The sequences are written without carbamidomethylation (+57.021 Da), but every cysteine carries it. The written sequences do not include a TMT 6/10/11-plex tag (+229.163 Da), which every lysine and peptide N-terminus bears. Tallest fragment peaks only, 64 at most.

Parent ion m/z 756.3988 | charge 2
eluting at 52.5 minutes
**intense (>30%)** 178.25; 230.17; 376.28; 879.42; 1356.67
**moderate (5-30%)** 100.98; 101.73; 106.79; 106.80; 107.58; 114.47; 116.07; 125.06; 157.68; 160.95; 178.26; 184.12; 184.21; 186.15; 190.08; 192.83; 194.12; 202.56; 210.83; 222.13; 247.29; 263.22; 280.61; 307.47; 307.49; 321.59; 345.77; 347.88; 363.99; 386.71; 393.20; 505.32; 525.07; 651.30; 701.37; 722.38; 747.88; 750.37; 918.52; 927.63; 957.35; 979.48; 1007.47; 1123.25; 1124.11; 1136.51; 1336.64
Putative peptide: M(diox)NSGVEQEK - 0.90
Theoretical neutral mass: 1510.7703 Da; Backbone bonds with an ion: 7 of 8; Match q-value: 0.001; Protein: Cytochrome c nitrate reductase, small subunit (Dhaf_4235, B8FUH2); Residues: 1-9; Organism: Desulfitobacterium hafniense; Neutral mass: 1510.783 Da; Residues the ladder does not order: N2-S3
Marked peaks: 230.17: whole tag; 376.28: y1; 393.20: b1; 505.32: y2; 651.30: b4; 722.38: a5; 747.88: parent-NH3(2+); 750.37: b5; 879.42: b6; 918.52: y6; 979.48: a7; 1007.47: b7; 1136.51: b8

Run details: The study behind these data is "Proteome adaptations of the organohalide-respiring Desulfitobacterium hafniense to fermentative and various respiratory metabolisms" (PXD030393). organism=Desulfitobacterium hafniense DCB-2. Proteins were subjected to digestion with trypsin. Spectra were acquired by HCD fragmentation; the instrument was Orbitrap Fusion Lumos.